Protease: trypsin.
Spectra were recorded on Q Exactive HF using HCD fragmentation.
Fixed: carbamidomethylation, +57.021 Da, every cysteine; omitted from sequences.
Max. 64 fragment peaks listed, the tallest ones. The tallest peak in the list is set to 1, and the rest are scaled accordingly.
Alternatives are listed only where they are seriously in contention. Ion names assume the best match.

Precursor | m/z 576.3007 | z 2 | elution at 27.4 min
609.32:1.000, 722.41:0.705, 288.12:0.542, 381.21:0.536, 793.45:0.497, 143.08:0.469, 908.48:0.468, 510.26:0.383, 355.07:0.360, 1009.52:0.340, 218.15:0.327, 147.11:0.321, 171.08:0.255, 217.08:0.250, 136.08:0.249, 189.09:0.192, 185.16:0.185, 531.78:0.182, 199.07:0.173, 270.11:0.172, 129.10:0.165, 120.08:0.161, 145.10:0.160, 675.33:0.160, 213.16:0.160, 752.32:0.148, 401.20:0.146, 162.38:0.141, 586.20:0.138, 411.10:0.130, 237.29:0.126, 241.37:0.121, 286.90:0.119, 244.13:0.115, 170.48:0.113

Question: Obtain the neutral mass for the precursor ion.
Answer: Taking the proton mass 1.00728 off the m/z and then multiplying by 2 gives 1150.587 Da.

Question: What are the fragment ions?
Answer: 147.11 (y1 +K), 218.15 (y2 +A), 381.21 (y3 +Y), 510.26 (y4 +E), 609.32 (y5 +V), 722.41 (y6 +I), 793.45 (y7 +A), 908.48 (y8 +D), 1009.52 (y9 +T), 143.08 (b2 +AA), 244.13 (b3 +T), 129.10 (y1-H2O), 531.78 (y10-H2O^2+), 185.16 (internal IV-CO), 189.09 (internal TD-CO), 199.07 (internal TD-H2O), 213.16 (internal IV), 217.08 (internal TD), 270.11 (internal ATD-H2O), 288.12 (internal ATD), 401.20 (internal TDAI), 136.08 (imm. Y)

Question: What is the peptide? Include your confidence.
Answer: AATDAIVEYAK (99%)

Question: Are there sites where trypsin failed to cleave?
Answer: None present.

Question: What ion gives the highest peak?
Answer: The annotation at m/z 609.32 is y5, which stands for the last 5 residues (VEYAK), charge 1+.

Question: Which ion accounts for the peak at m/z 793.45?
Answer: mz=793.45; ion=y7; description=the last 7 residues (AIVEYAK), charge 1+